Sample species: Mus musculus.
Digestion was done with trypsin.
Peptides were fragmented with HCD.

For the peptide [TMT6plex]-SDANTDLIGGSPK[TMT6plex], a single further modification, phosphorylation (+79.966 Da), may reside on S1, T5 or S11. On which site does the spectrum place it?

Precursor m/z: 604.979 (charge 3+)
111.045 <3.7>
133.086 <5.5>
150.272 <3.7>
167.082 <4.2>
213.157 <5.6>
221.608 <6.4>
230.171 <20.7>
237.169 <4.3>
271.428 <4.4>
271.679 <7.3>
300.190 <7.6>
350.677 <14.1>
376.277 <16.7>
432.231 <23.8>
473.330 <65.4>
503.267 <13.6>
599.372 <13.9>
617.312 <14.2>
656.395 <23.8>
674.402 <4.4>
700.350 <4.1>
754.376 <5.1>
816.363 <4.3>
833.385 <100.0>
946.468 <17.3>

Result: site S11, [TMT6plex]-SDANTDLIGGS[Phospho]PK[TMT6plex]. The fragment evidence, y5+ at 754.376, b6+ at 833.385 and b7+ at 946.468, agrees with S11 but not with T5. Judged by b2+ at 432.231, b6+ at 833.385 and b7+ at 946.468, the fit is to S11 and not to S1.

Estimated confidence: 99%
Ion assignments:
230.171  cleaved tag
237.169  y2++
271.679  y3-H3PO4++
300.190  y4-H3PO4++
376.277  y1+
432.231  b2+
473.330  y2+
503.267  b3+
599.372  y4-H3PO4+
617.312  b4+
656.395  y5-H3PO4+
700.350  b5-H2O+
754.376  y5+
816.363  b6-NH3+
833.385  b6+
946.468  b7+